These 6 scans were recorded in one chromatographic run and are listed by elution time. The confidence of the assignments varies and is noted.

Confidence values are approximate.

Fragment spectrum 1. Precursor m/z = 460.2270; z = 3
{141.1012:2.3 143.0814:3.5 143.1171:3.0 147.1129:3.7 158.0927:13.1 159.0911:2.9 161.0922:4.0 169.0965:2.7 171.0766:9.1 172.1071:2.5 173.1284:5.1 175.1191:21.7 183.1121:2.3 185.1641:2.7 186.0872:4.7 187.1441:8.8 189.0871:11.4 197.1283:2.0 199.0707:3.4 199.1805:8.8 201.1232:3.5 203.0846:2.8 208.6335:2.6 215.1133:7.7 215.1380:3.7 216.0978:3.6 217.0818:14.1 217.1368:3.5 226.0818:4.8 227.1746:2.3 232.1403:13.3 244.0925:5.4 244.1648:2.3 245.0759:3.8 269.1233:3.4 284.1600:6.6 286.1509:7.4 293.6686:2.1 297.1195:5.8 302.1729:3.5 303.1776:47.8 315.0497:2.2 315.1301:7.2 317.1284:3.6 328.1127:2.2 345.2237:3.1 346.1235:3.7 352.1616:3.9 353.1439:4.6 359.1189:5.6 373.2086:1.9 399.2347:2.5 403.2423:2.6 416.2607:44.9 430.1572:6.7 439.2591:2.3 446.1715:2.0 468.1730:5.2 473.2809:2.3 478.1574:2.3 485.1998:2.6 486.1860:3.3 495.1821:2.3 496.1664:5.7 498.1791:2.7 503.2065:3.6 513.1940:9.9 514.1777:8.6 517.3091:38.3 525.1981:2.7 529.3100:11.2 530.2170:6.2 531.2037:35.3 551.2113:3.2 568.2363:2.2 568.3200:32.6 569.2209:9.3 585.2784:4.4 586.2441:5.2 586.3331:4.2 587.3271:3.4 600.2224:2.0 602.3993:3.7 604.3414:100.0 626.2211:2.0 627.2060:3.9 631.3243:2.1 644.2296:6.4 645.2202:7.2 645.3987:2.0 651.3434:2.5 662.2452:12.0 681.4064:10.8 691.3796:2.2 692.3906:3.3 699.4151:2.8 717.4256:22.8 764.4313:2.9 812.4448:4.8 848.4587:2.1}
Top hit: TN[+0.9840]ENAMISTLAGR
Certainty: almost certain
Chemical formula: C55H95N17O22S; Monoisotopic mass: 1377.6558 Da; Mass error: +2.4 ppm; Intensity explained: 71%
Peaks accounted for: 604.3414 [y6+], 303.1776 [y3+], 416.2607 [y4+], 517.3091 [y5+], 531.2037 [b5+], 717.4256 [y7+], 175.1191 [y1+], 217.0818 [b2+], 232.1403 [y2+], 158.0927 [y1-NH3+], 662.2452 [b6+], 189.0871 [a2+], 513.1940 [b5-H2O+], 187.1441 [TL-CO internal], 514.1777 [b5-NH3+], 215.1133 [y2-NH3+], 286.1509 [y3-NH3+], 315.1301 [ENA internal], 645.2202 [b6-NH3+], 430.1572 [N[+0.9840]ENA internal], 284.1600 [IST-H2O internal], 644.2296 [b6-H2O+], 297.1195 [ENA-H2O internal], 359.1189 [N[+0.9840]EN internal], 244.0925 [EN internal], 173.1284 [IS-CO internal], 226.0818 [EN-H2O internal], 186.0872 [NA internal], 586.3331 [y6-H2O+], 245.0759 [N[+0.9840]E internal], 215.1380 [TL internal], 346.1235 [b3+], 216.0978 [EN-CO internal], 317.1284 [NAM internal], 503.2065 [a5+], 201.1232 [IS internal], 302.1729 [IST internal], 199.0707 [b2-H2O+], 699.4151 [y7-H2O+], 203.0846 [AM internal], 208.6335 [y4++], 399.2347 [y4-NH3+], 183.1121 [IS-H2O internal], 328.1127 [b3-H2O+], 293.6686 [y6-H2O++], 848.4587 [y8+], 446.1715 [ENAM internal], 197.1283 [TL-H2O internal], 373.2086 [STLA internal]

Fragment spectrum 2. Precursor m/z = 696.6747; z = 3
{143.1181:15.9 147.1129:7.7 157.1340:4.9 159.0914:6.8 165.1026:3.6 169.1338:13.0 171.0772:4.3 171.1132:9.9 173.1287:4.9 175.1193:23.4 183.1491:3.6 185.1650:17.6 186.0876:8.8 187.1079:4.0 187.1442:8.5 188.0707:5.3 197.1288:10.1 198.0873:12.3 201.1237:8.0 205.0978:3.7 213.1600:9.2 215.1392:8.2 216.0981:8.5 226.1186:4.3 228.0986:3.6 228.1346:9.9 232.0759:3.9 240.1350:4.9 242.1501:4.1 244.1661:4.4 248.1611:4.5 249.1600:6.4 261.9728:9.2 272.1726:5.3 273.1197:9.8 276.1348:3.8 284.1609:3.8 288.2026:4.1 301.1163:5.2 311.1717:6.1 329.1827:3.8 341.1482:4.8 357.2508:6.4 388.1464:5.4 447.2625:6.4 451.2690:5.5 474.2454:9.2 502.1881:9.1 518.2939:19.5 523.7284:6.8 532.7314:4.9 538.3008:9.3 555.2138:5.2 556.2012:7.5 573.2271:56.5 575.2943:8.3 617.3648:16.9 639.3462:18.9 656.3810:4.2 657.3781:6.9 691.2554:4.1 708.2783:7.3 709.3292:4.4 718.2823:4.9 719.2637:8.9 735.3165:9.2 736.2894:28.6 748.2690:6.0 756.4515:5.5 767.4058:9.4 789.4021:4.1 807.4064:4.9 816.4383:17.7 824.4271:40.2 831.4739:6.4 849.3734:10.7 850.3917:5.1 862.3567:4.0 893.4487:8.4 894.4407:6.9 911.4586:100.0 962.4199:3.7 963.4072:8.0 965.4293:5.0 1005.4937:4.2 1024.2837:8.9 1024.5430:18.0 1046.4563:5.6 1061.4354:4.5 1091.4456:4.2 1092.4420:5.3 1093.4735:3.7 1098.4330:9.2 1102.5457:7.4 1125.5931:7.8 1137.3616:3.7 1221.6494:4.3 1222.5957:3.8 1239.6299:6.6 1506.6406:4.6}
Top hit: [+57.0215]-TNDNAYINTLSGQTSYLR
Certainty: less likely
Could also be: TND[+57.0215]NAYINTLSGQTSYLR, less likely
The doubt is over which residue is modified.
Peaks accounted for (first sequence): 911.4586 [y8+], 573.2271 [b5+], 824.4271 [y7+], 736.2894 [b6+], 175.1193 [y1+], 639.3462 [y5+], 1024.5430 [y9+], 198.0873 [NT-H2O internal], 849.3734 [b7+], 197.1288 [TL-H2O internal], 228.1346 [IN internal], 273.1197 [b2+], 767.4058 [y6+], 538.3008 [y4+], 502.1881 [b4+], 719.2637 [b6-NH3+], 186.0876 [NA internal], 216.0981 [NT internal], 187.1442 [TL-CO internal], 893.4487 [y8-H2O+], 215.1392 [TL internal], 201.1237 [LS internal], 1125.5931 [y10+], 556.2012 [b5-NH3+], 894.4407 [y8-NH3+], 1239.6299 [y11+], 311.1717 [y5-H2O++], 1046.4563 [b9-H2O+], 451.2690 [y3+], 388.1464 [b3+], 301.1163 [DNA internal], 555.2138 [b5-H2O+], 718.2823 [b6-H2O+], 173.1287 [LS-CO internal], 807.4064 [y7-NH3+], 288.2026 [y2+], 329.1827 [INT internal]

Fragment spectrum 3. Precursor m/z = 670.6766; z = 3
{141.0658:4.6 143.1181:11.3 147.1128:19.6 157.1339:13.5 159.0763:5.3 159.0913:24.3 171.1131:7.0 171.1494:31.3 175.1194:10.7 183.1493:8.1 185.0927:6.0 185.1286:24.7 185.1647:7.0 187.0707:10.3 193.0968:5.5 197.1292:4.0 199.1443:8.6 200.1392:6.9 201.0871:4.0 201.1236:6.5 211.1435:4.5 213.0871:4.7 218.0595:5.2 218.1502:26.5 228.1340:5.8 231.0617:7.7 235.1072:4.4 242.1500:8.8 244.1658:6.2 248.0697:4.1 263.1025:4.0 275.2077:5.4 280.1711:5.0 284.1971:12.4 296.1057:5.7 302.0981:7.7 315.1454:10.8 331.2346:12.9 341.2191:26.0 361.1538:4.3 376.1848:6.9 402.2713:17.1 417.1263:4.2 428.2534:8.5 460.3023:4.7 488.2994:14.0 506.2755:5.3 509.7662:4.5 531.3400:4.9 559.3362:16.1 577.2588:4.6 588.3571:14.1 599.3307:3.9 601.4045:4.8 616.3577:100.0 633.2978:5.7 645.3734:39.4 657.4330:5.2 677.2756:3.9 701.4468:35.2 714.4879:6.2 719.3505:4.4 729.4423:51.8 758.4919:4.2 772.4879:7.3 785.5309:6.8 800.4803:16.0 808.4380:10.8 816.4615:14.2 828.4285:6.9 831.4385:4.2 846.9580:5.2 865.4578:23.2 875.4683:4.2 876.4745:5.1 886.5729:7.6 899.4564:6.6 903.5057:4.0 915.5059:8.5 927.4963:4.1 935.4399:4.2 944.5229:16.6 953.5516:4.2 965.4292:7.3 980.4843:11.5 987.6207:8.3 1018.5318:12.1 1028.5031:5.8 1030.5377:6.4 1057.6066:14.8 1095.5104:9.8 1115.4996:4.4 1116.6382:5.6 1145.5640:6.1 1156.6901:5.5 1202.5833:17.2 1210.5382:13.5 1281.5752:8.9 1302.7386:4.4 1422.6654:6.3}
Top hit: RAFIAGIADDN[+0.9840]GYGWAIAK
Certainty: almost certain
Chemical formula: C92H136N24O27; Monoisotopic mass: 2009.0007 Da; Mass error: +3.6 ppm; Intensity explained: 62%
Peaks accounted for: 616.3577 [b6+], 729.4423 [b7+], 645.3734 [y6+], 701.4468 [a7+], 218.1502 [y2+], 185.1286 [IA internal], 159.0913 [immonium W], 865.4578 [y8+], 147.1128 [y1+], 1202.5833 [b12+], 402.2713 [y4+], 559.3362 [b5+], 800.4803 [b8+], 588.3571 [y5+], 488.2994 [b4+], 157.1339 [IA-CO internal], 1210.5382 [y11+], 331.2346 [y3+], 980.4843 [y9+], 143.1181 [GI-CO internal], 808.4380 [y7+], 315.1454 [GWA internal], 187.0707 [AD internal], 1095.5104 [y10+], 1281.5752 [y12+], 242.1500 [IAG internal], 915.5059 [b9+], 302.0981 [ADD internal], 231.0617 [DD internal], 772.4879 [a8+], 171.1131 [GI internal], 200.1392 [y2-H2O+], 201.1236 [y2-NH3+], 1030.5377 [b10+], 1422.6654 [b14+], 1145.5640 [b11+], 159.0763 [AD-CO internal], 280.1711 [b5++], 531.3400 [a5+], 460.3023 [a4+], 417.1263 [ADDN[+0.9840] internal], 599.3307 [b6-NH3+]

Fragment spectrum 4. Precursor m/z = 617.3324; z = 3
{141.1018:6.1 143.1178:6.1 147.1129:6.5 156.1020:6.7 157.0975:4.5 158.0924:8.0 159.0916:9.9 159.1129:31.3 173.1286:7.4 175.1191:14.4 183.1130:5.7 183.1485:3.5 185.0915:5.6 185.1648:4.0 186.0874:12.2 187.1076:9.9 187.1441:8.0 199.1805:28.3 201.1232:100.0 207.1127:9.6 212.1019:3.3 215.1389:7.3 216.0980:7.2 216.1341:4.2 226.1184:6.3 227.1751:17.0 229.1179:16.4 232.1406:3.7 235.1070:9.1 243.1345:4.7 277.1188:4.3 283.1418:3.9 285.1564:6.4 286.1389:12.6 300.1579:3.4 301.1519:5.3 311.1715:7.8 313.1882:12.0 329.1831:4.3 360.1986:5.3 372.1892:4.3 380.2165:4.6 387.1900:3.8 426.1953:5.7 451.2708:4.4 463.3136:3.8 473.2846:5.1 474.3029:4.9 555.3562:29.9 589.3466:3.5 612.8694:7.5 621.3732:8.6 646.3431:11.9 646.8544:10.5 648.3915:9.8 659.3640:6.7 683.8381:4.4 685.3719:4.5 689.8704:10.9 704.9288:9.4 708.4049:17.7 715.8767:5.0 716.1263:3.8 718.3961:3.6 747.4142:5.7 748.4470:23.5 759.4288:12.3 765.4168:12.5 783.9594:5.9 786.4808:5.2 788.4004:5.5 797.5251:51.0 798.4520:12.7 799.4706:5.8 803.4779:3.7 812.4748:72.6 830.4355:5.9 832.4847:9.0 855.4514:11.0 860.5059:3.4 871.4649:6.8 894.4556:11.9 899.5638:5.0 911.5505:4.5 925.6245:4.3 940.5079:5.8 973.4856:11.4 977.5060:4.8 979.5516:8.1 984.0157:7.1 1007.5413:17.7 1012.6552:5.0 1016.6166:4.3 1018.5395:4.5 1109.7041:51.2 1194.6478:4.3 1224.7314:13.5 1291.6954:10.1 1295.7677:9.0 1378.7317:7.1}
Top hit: SVNAVSPSQFWMVLRK as its M+1 isotope
Certainty: highly likely
Chemical formula: C84H133N23O22S; Monoisotopic mass: 1847.9716 Da; Intensity explained: 13%
Peaks accounted for: 159.1129 [a2+], 646.3431 [y10++], 689.8704 [y11++], 1291.6954 [y10+], 187.1076 [b2+], 159.0916 [immonium W], 832.4847 [y6+], 979.5516 [y7+], 1378.7317 [y11+], 147.1129 [y1+], 301.1519 [b3+], 1194.6478 [y9+], 372.1892 [b4+], 283.1418 [b3-H2O+]

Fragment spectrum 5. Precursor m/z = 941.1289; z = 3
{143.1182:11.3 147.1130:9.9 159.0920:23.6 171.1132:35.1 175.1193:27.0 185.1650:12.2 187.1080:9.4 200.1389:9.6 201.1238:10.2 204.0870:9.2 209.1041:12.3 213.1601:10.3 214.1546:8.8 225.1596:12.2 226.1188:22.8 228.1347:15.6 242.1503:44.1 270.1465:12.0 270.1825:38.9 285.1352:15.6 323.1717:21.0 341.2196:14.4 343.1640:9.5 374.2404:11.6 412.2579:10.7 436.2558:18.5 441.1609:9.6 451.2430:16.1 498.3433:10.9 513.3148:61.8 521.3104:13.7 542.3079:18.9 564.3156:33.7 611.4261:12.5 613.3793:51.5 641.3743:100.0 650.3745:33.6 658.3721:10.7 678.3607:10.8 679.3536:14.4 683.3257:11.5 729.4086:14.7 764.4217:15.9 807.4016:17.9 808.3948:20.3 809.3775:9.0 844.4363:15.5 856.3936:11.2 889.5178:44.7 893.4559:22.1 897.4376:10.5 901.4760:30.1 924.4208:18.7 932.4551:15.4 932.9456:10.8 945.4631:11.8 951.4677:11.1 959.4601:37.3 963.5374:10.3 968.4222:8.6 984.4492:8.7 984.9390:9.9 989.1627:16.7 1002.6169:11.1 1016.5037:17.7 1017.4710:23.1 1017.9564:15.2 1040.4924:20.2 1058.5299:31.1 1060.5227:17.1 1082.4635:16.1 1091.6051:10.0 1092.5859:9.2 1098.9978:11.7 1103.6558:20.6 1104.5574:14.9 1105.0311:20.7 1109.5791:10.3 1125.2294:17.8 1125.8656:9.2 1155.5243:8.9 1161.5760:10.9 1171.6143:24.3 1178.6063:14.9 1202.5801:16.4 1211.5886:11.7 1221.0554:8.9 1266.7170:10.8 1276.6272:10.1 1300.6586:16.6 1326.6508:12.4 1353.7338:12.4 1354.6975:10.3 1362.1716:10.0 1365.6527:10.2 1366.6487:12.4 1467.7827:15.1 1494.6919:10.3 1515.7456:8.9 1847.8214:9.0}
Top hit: VAVLQLYWGDC[+57.0215]SQELVDDAHFAGVK as its M+1 isotope
Certainty: highly likely
Chemical formula: C127H190N32O39S; Monoisotopic mass: 2819.3589 Da; Intensity explained: 24%
Peaks accounted for: 270.1825 [b3+], 959.4601 [y9+], 171.1132 [b2+], 1058.5299 [y10+], 1171.6143 [y11+], 159.0920 [immonium W], 1017.4710 [y18++], 924.4208 [y17++], 1300.6586 [y12+], 228.1347 [AGV internal], 844.4363 [y8+], 729.4086 [y7+], 341.2196 [VLQ internal], 521.3104 [y5+], 1098.9978 [y19++], 374.2404 [y4+], 143.1182 [a2+], 658.3721 [y6+], 412.2579 [AVLQ internal], 147.1130 [y1+], 1847.8214 [y17+], 1155.5243 [y20++], 1515.7456 [y14+]

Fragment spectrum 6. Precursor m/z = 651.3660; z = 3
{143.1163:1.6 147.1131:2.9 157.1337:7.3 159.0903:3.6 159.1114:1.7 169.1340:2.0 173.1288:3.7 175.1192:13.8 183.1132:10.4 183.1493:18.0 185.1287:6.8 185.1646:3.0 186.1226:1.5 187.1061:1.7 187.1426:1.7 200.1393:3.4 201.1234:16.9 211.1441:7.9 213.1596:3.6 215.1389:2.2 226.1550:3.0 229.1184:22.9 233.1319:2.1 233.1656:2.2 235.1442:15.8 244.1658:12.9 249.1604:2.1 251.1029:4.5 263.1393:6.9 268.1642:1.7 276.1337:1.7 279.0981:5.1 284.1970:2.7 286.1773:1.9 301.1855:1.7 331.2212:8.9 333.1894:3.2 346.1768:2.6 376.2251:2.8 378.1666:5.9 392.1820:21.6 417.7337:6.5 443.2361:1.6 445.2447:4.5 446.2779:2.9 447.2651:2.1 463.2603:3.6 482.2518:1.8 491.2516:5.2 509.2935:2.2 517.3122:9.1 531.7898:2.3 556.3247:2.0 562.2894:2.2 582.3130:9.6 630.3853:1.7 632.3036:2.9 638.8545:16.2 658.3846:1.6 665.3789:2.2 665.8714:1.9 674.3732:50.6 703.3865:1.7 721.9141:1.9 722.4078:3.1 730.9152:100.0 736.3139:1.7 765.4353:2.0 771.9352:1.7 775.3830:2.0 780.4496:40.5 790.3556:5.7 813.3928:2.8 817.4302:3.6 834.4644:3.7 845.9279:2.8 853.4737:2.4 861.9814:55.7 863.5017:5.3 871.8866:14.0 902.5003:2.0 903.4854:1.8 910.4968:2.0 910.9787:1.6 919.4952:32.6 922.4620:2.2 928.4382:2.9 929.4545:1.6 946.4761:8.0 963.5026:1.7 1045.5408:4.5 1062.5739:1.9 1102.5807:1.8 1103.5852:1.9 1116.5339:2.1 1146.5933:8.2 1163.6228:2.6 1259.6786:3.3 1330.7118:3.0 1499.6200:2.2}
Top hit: LDYVLALTVENFLERR as its M+1 isotope
Certainty: almost certain
Chemical formula: C89H143N23O26; Monoisotopic mass: 1950.0575 Da; Intensity explained: 75%
Peaks accounted for: 730.9152 [y12++], 861.9814 [y14++], 674.3732 [y11++], 780.4496 [y13++], 919.4952 [y15++], 229.1184 [b2+], 392.1820 [b3+], 201.1234 [a2+], 638.8545 [y10++], 235.1442 [YV-CO internal], 175.1192 [y1+], 582.3130 [y9++], 331.2212 [y2+], 1146.5933 [y9-NH3+], 946.4761 [y7-NH3+], 157.1337 [LA-CO internal], 263.1393 [YV internal], 185.1287 [LA internal], 417.7337 [y6++], 378.1666 [DYV internal], 491.2516 [b4+], 279.0981 [DY internal], 251.1029 [DY-CO internal], 1045.5408 [y8-NH3+], 834.4644 [y6+], 213.1596 [VL internal], 817.4302 [y6-NH3+], 1259.6786 [y10-NH3+], 722.4078 [y12-NH3++], 1330.7118 [y11-NH3+], 185.1646 [VL-CO internal], 376.2251 [YVL internal], 284.1970 [VLA internal], 1163.6228 [y9+], 853.4737 [y14-NH3++], 531.7898 [y8++], 215.1389 [LT internal], 556.3247 [y4-NH3+], 910.4968 [y15-H2O++], 1062.5739 [y8+], 286.1773 [ALT internal], 721.9141 [y12-H2O++], 482.2518 [y7++], 703.3865 [y5-NH3+], 268.1642 [ALT-H2O internal], 963.5026 [y7+], 187.1426 [LT-CO internal], 771.9352 [y13-NH3++], 443.2361 [y3-NH3+], 910.9787 [y15-NH3++]

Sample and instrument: organism=Arabidopsis thaliana. Freeze-dried seeds extracted in Tris/sucrose/KCl/MgCl2 buffer with cycloheximide and chloramphenicol; chloroform/methanol precipitation; tryptic digest; Oasis HLB SPE cleanup; nanoAcquity 2-D UPLC coupled to Q Exactive HF. The sample: strain: Columbia-0; material: germinating seeds; genotype: wild type; extract: total protein, chloroform/methanol precipitation, tryptic digest. Proteins were digested with trypsin. Fragment spectra were generated by HCD and measured on Q Exactive HF.